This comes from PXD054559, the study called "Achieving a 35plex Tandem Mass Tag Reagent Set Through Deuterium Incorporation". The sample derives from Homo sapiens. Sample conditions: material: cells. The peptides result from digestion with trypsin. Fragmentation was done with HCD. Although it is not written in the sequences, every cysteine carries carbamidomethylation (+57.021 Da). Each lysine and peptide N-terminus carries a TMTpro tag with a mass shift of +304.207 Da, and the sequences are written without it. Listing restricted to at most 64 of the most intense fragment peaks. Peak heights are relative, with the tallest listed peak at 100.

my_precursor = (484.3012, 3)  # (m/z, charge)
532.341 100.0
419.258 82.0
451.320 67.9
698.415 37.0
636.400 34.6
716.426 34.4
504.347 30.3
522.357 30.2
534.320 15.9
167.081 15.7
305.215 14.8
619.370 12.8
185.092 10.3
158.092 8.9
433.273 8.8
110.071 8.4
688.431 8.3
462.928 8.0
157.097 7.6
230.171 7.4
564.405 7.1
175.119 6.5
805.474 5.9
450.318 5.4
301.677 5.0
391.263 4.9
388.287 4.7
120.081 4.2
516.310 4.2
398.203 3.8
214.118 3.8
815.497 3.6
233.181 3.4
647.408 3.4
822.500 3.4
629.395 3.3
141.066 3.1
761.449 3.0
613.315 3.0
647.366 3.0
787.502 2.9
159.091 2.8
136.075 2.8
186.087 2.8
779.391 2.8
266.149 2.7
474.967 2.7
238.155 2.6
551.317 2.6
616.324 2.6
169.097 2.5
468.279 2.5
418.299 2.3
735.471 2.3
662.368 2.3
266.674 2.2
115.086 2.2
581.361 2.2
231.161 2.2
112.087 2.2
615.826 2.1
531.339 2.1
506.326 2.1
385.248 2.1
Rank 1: NIPSVNAK
Match probability: 99%
Competing matches: none close
PTMs: only the fixed ones
Molecular formula: C52[13C]14H113N13[15N]4O18
Error: +1.2 ppm
Bond coverage: 7 of 7
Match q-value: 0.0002
From protein: Large ribosomal subunit protein uL30m (MRPL30, Q8TCC3)
Organism: Homo sapiens
Observed mass: 1449.882 Da
Stretches of unproven order: none
Marked peaks:
y1 +K	451.320
y2 +A	522.357
y3 +N	636.400
y4 +V	735.471
y5 +S	822.500
b1 +N	419.258
b2 +I	532.341
b3 +P	629.395
b4 +S	716.426
b5 +V	815.497
y3-NH3	619.370
y5-NH3	805.474
b4-H2O	698.415
a1	391.263
a2	504.347
a4	688.431
a5	787.502
int PS-CO	157.097
int NA-CO	158.092
int PS-H2O	167.081
int PS	185.092
int NA	186.087
int VN	214.118
int PSVN	398.203
cleaved tag	305.215